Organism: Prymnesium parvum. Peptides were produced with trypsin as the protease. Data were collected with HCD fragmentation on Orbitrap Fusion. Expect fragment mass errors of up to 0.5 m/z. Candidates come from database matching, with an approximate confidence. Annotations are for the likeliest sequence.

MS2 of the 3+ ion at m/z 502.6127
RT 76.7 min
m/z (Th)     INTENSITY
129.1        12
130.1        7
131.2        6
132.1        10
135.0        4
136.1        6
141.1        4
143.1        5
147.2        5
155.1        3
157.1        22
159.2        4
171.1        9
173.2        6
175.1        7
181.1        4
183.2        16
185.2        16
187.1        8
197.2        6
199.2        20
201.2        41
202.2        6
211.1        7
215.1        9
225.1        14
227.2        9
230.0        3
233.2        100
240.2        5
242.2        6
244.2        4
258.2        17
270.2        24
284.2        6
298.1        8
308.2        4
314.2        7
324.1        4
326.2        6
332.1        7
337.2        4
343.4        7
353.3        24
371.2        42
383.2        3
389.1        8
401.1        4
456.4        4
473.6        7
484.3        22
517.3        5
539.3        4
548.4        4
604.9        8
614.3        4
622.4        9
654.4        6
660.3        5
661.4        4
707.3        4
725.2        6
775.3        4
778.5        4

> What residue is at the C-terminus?
L/I, leucine or isoleucine.

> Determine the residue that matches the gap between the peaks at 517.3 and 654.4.
The residue matching the gap of 137.1 is histidine (H), residue mass 137.1.

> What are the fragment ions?
y1 +L (132.1), y3 +QE (389.1), y4 +K (517.3), y5 +H (654.4), y6 +A (725.2), y8^2 +EL (484.3), y9^2 +Q (548.4), y10^2 +I (604.9), b2 +SP (185.2), b3 +L (298.1), b5 +IQ (539.3), y3-18 (371.2), a2 (157.1), a3 or b5^2 (270.2)

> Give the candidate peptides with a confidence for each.
SPLIQELAHKQEL
Certainty: 99%

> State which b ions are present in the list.
b2, b3 and b5.